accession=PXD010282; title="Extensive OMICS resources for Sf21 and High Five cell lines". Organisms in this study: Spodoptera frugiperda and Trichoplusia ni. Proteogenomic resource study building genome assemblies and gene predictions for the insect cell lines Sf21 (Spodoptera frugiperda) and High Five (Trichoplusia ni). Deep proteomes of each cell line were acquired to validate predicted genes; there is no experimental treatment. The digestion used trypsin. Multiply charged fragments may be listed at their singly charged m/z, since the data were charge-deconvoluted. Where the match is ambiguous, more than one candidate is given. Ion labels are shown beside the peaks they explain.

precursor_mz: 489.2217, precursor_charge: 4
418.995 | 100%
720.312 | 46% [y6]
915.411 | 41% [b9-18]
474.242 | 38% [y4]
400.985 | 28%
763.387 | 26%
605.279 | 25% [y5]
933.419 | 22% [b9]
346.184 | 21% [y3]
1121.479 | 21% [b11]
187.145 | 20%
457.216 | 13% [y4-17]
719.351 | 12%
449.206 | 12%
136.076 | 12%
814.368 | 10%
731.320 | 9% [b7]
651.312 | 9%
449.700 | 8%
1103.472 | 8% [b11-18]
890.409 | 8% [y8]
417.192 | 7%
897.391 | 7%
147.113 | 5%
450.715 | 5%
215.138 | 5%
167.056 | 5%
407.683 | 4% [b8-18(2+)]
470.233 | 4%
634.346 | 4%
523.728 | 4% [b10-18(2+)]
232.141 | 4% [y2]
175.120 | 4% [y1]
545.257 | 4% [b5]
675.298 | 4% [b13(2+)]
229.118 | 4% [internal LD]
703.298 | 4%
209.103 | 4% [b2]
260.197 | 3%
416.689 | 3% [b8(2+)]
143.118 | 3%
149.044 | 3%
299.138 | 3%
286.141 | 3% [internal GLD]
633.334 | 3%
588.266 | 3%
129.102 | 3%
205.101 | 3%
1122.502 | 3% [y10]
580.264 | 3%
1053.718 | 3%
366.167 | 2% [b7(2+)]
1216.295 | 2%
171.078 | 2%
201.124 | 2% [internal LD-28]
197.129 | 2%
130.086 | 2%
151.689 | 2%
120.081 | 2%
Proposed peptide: AHHAQGETTMGLDMQNGR
Probability correct: 99%
Mods: none
Calculated monoisotopic mass: 1952.8581 Da
Bonds covered: 13 of 17
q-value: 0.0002
Residues whose order the peaks leave open: A1-H2, H3-Q5, G6-E7